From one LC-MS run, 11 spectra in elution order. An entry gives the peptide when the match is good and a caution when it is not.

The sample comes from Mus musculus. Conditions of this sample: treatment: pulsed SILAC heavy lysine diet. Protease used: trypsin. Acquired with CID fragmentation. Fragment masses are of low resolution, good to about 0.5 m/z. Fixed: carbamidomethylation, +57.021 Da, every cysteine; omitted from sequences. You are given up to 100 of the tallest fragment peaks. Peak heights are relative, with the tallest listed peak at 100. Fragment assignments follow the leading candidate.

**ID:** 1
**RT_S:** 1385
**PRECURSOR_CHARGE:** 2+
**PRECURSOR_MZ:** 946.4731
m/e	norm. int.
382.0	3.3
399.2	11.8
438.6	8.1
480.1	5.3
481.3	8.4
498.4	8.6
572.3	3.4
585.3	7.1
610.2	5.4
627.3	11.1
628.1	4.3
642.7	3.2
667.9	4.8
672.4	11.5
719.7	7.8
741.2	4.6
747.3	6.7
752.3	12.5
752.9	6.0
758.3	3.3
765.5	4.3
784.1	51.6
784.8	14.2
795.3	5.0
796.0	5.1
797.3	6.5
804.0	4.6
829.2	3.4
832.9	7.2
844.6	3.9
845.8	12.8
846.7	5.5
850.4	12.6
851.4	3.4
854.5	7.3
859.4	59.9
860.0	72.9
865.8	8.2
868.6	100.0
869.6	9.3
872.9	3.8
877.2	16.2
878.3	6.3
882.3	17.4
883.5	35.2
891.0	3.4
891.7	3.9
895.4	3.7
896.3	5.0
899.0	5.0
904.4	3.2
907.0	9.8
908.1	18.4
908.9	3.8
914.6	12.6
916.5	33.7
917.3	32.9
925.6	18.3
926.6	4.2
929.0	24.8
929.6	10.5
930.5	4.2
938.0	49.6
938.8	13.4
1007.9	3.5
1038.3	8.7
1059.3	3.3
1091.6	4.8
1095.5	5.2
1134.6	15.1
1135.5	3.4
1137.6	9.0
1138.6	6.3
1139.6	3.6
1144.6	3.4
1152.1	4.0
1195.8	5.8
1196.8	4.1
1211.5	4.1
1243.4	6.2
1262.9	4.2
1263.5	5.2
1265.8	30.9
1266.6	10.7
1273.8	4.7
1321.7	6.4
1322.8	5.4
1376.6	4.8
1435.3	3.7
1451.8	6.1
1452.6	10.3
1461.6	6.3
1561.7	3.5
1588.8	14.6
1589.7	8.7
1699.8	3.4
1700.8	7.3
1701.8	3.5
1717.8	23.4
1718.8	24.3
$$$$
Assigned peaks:
* 854.5 = y8
* 1095.5 = y11
* 1265.8 = y13
* 1451.8 = y15
* 868.6 = y18²⁺
* 498.4 = b5
* 627.3 = b6
* 797.3 = b8
* 1038.3 = b11
* 1321.7 = b14
* 1588.8 = b17
* 1717.8 = b18
* 1376.6 = y14-H2O
* 481.3 = b5-NH3
* 1699.8 = b18-H2O
* 1700.8 = b18-NH3
* 859.4 = b18²⁺ or y18-H2O²⁺
* 1134.6 = b12-NH3 or y12-H2O
* 1266.6 = y13+i
* 1322.8 = b14+i
* 1589.7 = b17+i
* 1701.8 = b18-NH3+i
* 1718.8 = b18+i
Hits:
- RGARGEP(+15.99)GPSGLP(+15.99)GPP(+15.99)GER (more likely than not, 70%)

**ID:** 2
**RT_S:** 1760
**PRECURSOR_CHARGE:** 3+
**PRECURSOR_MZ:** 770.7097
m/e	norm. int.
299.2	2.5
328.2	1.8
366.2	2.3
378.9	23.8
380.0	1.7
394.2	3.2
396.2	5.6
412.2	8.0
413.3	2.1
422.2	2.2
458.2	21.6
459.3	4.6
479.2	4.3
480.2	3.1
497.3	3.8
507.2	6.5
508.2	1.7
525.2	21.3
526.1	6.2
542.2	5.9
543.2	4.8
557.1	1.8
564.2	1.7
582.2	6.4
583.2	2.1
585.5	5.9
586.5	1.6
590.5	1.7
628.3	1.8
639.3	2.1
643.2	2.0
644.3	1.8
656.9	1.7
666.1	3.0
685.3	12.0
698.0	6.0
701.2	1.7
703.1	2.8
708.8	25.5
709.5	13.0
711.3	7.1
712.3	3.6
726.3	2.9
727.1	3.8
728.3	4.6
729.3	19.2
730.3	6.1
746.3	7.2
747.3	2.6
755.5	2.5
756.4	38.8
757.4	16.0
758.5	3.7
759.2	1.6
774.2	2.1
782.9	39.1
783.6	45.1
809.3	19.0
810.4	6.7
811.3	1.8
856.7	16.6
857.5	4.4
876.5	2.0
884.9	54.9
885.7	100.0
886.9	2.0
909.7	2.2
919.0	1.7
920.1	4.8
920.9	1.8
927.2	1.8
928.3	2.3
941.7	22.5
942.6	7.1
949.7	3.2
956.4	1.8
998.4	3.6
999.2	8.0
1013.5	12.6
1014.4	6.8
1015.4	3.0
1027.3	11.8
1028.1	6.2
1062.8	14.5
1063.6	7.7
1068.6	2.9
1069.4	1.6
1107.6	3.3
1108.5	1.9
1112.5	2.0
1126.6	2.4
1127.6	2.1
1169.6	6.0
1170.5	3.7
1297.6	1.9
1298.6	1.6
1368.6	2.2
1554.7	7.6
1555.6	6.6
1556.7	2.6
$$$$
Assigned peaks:
* 458.2 = y4
* 756.4 = y7
* 378.9 = y7²⁺
* 1112.5 = y11
* 1169.6 = y12
* 585.5 = y12²⁺
* 1297.6 = y13
* 698.0 = y14²⁺
* 726.3 = y15²⁺
* 782.9 = y16²⁺
* 856.7 = y17²⁺
* 884.9 = y18²⁺
* 941.7 = y19²⁺
* 1027.3 = y21²⁺
* 685.3 = y21³⁺
* 1062.8 = y22²⁺
* 708.8 = y22³⁺
* 542.2 = b6
* 746.3 = b8
* 1013.5 = b11
* 1554.7 = b17
* 1068.6 = b23²⁺
* 412.2 = b5-NH3
* 525.2 = b6-NH3
* 582.2 = b7-NH3
* 728.3 = b8-H2O
* 729.3 = b8-NH3
* 413.3 = b5-NH3+i
* 459.3 = y4+i
* 526.1 = b6-NH3+i
* 583.2 = b7-NH3+i
* 730.3 = b8-NH3+i
* 747.3 = b8+i
* 757.4 = y7+i
* 1014.4 = b11+i
* 1170.5 = y12+i
* 1298.6 = y13+i
* 1555.6 = b17+i
Hits:
- GEAGNIGFP(+15.99)GPKGPSGDP(+15.99)GKPGER (more likely than not, 75%)

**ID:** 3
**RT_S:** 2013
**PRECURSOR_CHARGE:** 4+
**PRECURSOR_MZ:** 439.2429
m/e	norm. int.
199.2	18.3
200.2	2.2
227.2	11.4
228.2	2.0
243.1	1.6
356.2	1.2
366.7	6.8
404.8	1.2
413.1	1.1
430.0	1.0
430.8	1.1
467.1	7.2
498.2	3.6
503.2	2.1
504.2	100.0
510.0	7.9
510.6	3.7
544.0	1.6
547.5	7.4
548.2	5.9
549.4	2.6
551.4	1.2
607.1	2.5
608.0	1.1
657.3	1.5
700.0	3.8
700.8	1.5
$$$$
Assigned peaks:
* 607.1 = y10²⁺
* 700.0 = y12²⁺
* 227.2 = b2
* 356.2 = b3
* 504.2 = y13-H2O³⁺
* 199.2 = a2
Hits:
- LLEGEDAHLTQYK(+6.02)PK(+6.02) (about even, 50%)

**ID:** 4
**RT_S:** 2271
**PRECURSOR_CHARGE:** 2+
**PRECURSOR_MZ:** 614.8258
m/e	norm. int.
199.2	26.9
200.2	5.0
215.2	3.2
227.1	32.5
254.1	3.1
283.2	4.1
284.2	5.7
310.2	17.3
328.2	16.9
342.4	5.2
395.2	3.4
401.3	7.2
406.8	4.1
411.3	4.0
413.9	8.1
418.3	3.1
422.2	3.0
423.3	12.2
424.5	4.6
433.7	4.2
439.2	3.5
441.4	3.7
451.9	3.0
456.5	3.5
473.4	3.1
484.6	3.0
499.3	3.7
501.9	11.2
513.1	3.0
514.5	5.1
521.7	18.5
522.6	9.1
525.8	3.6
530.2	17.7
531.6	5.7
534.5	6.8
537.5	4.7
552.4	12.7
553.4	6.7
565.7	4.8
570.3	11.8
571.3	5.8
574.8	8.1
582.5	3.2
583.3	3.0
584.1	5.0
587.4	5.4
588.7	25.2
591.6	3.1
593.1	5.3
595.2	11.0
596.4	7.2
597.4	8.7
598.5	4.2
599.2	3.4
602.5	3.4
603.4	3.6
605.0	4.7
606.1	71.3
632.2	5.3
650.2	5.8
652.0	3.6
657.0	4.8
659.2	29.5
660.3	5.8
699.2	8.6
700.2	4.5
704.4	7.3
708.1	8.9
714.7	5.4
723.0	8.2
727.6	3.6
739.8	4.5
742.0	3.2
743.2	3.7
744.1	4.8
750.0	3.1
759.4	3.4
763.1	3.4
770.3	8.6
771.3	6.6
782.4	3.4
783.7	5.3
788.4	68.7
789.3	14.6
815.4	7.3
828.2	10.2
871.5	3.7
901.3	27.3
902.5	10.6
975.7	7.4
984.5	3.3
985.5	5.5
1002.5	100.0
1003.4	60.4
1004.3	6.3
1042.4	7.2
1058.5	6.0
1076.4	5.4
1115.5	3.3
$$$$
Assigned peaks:
* 254.1 = y2
* 530.2 = y4
* 659.2 = y5
* 788.4 = y6
* 901.3 = y7
* 1002.5 = y8
* 501.9 = y8²⁺
* 1115.5 = y9
* 227.1 = b2
* 328.2 = b3
* 441.4 = b4
* 570.3 = b5
* 699.2 = b6
* 1076.4 = b9
* 770.3 = y6-H2O
* 984.5 = y8-H2O
* 310.2 = b3-H2O
* 423.3 = b4-H2O
* 1058.5 = b9-H2O
* 199.2 = a2
* 606.1 = p-H2O²⁺
* 424.5 = b4-H2O+i
* 571.3 = b5+i
* 660.3 = y5+i
* 700.2 = b6+i
* 789.3 = y6+i
* 902.5 = y7+i
* 1003.4 = y8+i
Hits:
- LITLEEEM(+15.99)TK(+6.02) (almost certain, 99%)
Error: +0.5 ppm; Explained intensity: 59%; Cleavages seen: 8 of 9; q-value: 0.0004; Residues whose order the peaks leave open: E7-M8

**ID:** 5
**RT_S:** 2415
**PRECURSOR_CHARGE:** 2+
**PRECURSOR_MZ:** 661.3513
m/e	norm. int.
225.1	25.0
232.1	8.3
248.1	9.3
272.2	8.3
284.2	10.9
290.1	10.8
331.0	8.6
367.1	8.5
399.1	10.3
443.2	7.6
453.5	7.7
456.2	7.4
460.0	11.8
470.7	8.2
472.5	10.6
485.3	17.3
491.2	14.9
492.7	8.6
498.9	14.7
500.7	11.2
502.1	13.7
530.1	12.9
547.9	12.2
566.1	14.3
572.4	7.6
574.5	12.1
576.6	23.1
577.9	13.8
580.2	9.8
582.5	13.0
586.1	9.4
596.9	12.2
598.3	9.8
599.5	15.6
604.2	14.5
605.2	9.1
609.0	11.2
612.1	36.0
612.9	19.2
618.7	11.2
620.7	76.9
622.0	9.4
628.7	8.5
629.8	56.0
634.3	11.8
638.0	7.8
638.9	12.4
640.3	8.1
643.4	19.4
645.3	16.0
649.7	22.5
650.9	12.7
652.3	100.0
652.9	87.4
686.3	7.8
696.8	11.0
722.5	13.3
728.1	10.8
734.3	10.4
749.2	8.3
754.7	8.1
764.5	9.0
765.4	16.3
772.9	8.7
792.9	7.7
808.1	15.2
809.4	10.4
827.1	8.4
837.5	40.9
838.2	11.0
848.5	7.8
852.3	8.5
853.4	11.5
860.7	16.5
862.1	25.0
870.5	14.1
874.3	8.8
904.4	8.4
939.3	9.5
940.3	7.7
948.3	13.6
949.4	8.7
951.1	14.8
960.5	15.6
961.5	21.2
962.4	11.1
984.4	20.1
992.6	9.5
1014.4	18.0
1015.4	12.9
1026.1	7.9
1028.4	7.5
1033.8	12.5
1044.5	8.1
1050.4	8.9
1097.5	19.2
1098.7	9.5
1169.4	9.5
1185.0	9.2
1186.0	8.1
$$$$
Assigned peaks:
* 367.1 = y3
* 837.5 = y7
* 984.4 = y8
* 1097.5 = y9
* 225.1 = b2
* 485.3 = b4
* 1028.4 = a9
* 652.3 = p-H2O²⁺
Hits:
- HSLM(+15.99)PMLETLK(+6.02) (almost certain, 98%)
Error: +0.3 ppm; Explained intensity: 16%; Cleavages seen: 4 of 10; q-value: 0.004; Residues whose order the peaks leave open: H1-S2, P5-E8, T9-K11

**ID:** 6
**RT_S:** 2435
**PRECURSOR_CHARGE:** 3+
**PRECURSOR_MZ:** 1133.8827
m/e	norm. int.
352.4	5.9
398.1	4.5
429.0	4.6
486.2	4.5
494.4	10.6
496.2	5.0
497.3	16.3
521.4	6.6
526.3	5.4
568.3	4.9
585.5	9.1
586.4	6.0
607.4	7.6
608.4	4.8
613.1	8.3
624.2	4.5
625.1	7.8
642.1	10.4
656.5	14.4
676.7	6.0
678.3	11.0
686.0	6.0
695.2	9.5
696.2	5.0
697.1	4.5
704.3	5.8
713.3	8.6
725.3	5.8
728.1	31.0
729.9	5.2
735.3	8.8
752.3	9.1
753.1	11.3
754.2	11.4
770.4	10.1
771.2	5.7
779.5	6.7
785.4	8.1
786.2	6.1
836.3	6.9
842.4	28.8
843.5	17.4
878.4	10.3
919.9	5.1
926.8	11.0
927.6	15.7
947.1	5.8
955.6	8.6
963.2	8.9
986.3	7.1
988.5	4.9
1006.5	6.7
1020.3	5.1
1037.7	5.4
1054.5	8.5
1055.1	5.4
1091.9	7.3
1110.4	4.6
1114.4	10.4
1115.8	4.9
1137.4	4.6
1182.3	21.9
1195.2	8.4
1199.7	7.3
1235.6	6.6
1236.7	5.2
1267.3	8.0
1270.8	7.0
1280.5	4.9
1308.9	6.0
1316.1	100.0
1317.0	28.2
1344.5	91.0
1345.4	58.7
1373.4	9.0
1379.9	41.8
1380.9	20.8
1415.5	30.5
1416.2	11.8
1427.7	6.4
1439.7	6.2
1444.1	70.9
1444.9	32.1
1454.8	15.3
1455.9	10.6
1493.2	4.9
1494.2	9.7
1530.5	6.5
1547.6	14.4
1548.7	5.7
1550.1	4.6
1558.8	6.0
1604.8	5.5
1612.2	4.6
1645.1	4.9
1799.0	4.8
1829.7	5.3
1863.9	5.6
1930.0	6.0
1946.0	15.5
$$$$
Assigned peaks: none
Hits: no confident match

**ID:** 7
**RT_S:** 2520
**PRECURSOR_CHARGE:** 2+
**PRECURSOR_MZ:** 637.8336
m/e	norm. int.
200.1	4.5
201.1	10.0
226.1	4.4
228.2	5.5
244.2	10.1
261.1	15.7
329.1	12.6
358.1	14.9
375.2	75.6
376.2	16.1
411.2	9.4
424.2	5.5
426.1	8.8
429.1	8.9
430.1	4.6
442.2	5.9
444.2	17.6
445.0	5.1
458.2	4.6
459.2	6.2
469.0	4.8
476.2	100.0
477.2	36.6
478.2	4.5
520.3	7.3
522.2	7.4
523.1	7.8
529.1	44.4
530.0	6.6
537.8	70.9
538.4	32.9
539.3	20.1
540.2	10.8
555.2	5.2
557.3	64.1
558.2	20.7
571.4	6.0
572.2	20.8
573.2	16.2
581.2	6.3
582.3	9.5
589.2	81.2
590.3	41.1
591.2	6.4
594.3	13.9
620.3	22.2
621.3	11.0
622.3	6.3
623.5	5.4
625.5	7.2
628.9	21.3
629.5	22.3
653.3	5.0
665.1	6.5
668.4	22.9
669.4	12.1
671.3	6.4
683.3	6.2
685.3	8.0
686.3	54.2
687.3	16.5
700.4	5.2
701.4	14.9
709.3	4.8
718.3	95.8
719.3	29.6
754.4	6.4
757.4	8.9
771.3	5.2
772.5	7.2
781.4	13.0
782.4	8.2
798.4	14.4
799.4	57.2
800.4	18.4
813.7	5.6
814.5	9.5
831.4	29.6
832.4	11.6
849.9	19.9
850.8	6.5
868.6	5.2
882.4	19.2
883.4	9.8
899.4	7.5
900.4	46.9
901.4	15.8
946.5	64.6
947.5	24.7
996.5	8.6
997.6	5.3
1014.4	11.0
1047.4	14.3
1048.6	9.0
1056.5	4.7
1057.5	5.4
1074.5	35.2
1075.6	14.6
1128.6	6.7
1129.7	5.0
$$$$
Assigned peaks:
* 261.1 = y2
* 375.2 = y3
* 476.2 = y4
* 589.2 = y5
* 718.3 = y6
* 831.4 = y7
* 946.5 = y8
* 1074.5 = y9
* 537.8 = y9²⁺
* 594.3 = y10²⁺
* 201.1 = b2
* 329.1 = b3
* 444.2 = b4
* 557.3 = b5
* 686.3 = b6
* 799.4 = b7
* 900.4 = b8
* 1014.4 = b9
* 1128.6 = b10
* 358.1 = y3-NH3
* 458.2 = y4-H2O
* 459.2 = y4-NH3
* 700.4 = y6-H2O
* 1056.5 = y9-H2O
* 1057.5 = y9-NH3
* 426.1 = b4-H2O
* 781.4 = b7-H2O
* 882.4 = b8-H2O
* 996.5 = b9-H2O
* 628.9 = p-H2O²⁺
* 376.2 = y3+i
* 445.0 = b4+i
* 477.2 = y4+i
* 558.2 = b5+i
* 590.3 = y5+i
* 687.3 = b6+i
* 719.3 = y6+i
* 800.4 = b7+i
* 832.4 = y7+i
* 901.4 = b8+i
* 947.5 = y8+i
* 1075.6 = y9+i
* 1129.7 = b10+i
Hits:
- SLQDLQ(+0.98)LTNNK (almost certain, 98%)
Error: +1.0 ppm; Explained intensity: 68%; Cleavages seen: 10 of 10; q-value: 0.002; Residues whose order the peaks leave open: none

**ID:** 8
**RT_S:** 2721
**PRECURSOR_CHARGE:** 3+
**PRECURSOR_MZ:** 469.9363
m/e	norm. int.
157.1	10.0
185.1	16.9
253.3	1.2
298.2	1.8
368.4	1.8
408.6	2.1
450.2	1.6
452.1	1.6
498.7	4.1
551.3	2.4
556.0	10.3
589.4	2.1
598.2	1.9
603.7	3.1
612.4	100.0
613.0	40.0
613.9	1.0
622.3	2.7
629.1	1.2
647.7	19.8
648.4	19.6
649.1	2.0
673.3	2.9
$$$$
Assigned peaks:
* 551.3 = y4
* 622.3 = y5
* 498.7 = y8²⁺
* 556.0 = y9²⁺
* 612.4 = y10²⁺
* 408.6 = y10³⁺
* 647.7 = y11²⁺
* 185.1 = b2
* 298.2 = b3
* 673.3 = b6
* 157.1 = a2
Hits:
- LALDMEIATYK(+6.02)K(+6.02) (almost certain, 99%)
Error: -0.8 ppm; Explained intensity: 69%; Cleavages seen: 7 of 11; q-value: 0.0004; Residues whose order the peaks leave open: M5-E6, T9-K12

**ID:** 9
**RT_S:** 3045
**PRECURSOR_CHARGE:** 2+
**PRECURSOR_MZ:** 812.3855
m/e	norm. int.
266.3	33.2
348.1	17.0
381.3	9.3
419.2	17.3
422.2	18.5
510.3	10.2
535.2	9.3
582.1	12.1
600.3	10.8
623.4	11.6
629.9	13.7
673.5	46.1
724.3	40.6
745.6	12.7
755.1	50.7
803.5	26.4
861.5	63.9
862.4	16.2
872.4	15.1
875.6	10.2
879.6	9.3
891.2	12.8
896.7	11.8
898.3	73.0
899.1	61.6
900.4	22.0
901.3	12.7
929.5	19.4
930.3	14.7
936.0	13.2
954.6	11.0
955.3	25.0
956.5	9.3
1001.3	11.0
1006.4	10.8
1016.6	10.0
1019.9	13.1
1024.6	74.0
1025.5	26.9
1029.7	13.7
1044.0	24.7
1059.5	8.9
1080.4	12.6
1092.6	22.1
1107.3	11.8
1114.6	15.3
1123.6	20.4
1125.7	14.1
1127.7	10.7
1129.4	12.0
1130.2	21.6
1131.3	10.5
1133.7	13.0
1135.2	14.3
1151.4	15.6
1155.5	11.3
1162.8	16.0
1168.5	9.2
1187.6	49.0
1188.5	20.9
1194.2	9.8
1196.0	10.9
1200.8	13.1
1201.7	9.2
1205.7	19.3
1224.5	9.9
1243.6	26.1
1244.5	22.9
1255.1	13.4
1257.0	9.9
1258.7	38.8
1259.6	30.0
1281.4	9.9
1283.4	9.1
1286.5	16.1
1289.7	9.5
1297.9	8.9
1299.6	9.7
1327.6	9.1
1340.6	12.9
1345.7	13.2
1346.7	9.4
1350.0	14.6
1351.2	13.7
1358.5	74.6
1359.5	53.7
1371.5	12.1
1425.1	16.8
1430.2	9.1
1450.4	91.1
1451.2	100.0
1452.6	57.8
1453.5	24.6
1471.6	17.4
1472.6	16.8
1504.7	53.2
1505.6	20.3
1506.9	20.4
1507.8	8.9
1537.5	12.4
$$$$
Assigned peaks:
* 266.3 = y2
* 381.3 = y3
* 510.3 = y4
* 623.4 = y5
* 724.3 = y6
* 861.5 = y7
* 1024.6 = y8
* 1187.6 = y9
* 1258.7 = y10
* 629.9 = y10²⁺
* 1345.7 = y11
* 673.5 = y11²⁺
* 755.1 = y12²⁺
* 600.3 = b5
* 900.4 = b7
* 1114.6 = b9
* 1243.6 = b10
* 1358.5 = b11
* 1471.6 = b12
* 348.1 = b3-H2O
* 419.2 = b4-H2O
* 582.1 = b5-H2O
* 1340.6 = b11-H2O
* 803.5 = p-H2O²⁺
* 862.4 = y7+i
* 901.3 = b7+i
* 1025.5 = y8+i
* 1188.5 = y9+i
* 1244.5 = b10+i
* 1259.6 = y10+i
* 1346.7 = y11+i
* 1359.5 = b11+i
* 1472.6 = b12+i
Hits:
- DYSAYYHTIEDLK(+6.02) (almost certain, 99%)
Error: +0.3 ppm; Explained intensity: 42%; Cleavages seen: 12 of 12; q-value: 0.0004; Residues whose order the peaks leave open: none

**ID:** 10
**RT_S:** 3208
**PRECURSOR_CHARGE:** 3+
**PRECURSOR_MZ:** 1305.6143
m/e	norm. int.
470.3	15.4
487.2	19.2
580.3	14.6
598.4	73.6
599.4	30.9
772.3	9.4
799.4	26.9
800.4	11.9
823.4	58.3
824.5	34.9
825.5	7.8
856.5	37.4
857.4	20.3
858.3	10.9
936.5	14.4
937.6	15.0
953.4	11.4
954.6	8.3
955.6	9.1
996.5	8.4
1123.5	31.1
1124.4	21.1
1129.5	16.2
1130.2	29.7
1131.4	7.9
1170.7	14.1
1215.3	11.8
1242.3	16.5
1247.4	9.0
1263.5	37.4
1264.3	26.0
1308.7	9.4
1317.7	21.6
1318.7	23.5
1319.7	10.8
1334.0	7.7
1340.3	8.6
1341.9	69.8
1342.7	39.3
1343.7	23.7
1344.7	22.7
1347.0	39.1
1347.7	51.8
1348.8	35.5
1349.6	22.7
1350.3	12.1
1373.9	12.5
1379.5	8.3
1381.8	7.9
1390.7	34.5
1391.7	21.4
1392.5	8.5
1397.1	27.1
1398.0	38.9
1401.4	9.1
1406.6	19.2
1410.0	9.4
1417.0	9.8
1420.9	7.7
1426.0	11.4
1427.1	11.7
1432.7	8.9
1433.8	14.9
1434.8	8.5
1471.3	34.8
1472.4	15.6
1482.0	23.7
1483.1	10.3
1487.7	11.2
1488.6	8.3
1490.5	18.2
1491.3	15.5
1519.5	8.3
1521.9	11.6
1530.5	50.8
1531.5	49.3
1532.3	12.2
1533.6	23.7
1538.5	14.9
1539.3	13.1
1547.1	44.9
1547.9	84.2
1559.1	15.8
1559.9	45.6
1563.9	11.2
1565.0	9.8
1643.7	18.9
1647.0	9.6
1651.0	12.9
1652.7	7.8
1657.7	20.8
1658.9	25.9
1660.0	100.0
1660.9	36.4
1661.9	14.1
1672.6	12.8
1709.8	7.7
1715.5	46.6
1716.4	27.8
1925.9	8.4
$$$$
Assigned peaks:
* 598.4 = y5
* 823.4 = y7
* 936.5 = y8
* 1170.7 = y10
* 1317.7 = y11
* 1432.7 = y12
* 1652.7 = y14
* 1709.8 = y15
* 1129.5 = y21²⁺
* 1263.5 = y24²⁺
* 1482.0 = y29²⁺
* 1530.5 = y30²⁺
* 1559.1 = y31²⁺
* 487.2 = b5
* 799.4 = b9
* 856.5 = b10
* 953.4 = b11
* 1123.5 = b13
* 1390.7 = b16
* 1487.7 = b17
* 1657.7 = b19
* 1242.3 = b28²⁺
* 1490.5 = b32²⁺
* 1547.1 = b33²⁺
* 580.3 = y5-H2O
* 599.4 = y5+i
* 800.4 = b9+i
* 824.5 = y7+i
* 857.4 = b10+i
* 954.6 = b11+i
* 1124.4 = b13+i
* 1391.7 = b16+i
* 1488.6 = b17+i
* 1658.9 = b19+i
Hits:
- GRTGDSGPAGPP(+15.99)GPP(+15.99)GPP(+15.99)GPP(+15.99)GPPSGGYDFSFLPQPPQEK (about even, 55%)
- GRTGDSGPAGPP(+15.99)GPP(+15.99)GPP(+15.99)GPPGPP(+15.99)SGGYDFSFLPQPPQEK (less likely, 5%)

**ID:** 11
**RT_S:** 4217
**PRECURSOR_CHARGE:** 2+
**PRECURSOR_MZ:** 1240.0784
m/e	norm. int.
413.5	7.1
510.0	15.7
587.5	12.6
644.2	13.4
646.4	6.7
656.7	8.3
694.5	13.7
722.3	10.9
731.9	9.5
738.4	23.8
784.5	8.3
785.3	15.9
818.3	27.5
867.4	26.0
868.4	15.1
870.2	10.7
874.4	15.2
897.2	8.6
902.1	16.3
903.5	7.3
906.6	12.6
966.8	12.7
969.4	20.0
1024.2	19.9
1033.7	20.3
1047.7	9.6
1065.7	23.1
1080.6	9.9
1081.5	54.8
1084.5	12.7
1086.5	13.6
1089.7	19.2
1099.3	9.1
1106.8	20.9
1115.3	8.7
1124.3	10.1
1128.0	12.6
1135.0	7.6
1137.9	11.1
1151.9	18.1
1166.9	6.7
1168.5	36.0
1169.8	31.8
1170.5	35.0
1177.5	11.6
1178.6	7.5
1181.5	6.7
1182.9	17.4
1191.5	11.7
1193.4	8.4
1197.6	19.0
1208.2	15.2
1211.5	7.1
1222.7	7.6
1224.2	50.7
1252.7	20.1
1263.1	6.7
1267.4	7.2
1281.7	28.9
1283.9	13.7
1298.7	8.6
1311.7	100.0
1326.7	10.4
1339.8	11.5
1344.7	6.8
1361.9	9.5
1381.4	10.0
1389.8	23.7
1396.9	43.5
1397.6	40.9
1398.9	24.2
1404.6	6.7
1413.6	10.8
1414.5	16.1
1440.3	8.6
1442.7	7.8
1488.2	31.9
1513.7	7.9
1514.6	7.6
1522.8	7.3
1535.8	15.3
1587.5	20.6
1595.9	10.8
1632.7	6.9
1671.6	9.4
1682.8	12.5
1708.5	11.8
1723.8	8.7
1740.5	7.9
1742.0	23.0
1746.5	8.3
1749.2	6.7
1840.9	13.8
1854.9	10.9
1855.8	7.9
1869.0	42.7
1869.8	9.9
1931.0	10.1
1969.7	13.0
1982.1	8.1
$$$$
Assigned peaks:
* 738.4 = y6
* 867.4 = y7
* 966.8 = y8
* 1081.5 = y9
* 1168.5 = y10
* 1281.7 = y11
* 1396.9 = y12
* 1869.0 = y16
* 1089.7 = y19²⁺
* 1182.9 = y21²⁺
* 1311.7 = b12
* 1513.7 = b14
* 1742.0 = b16
* 1854.9 = b17
* 722.3 = b7-H2O
* 1065.7 = b10-H2O
* 1181.5 = b11-NH3
* 1723.8 = b16-H2O
* 868.4 = y7+i
* 1514.6 = b14+i
* 1855.8 = b17+i
* 1869.8 = y16+i
Hits:
- DGELPVEDDIDLSDVELDDLEK(+6.02) (almost certain, 99%)
Error: -2.3 ppm; Explained intensity: 34%; Cleavages seen: 11 of 21; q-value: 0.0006; Residues whose order the peaks leave open: G2-E3, L4-V6, E7-I10, D18-K22